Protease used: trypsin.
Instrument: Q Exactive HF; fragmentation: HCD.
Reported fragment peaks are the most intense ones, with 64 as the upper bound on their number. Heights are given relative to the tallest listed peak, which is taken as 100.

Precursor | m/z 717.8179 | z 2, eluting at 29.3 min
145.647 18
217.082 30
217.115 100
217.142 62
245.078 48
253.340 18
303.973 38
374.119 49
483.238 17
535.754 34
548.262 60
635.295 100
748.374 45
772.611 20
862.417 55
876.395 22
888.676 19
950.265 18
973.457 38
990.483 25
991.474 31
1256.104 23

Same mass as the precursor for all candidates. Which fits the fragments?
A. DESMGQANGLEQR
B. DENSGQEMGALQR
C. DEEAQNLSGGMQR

Candidate C.

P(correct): 0.99
Matched peaks: 217.082 [a2] | 245.078 [b2] | 374.119 [b3] | 548.262 [y5] | 635.295 [y6] | 748.374 [y7] | 862.417 [y8] | 973.457 [y9-NH3] | 990.483 [y9]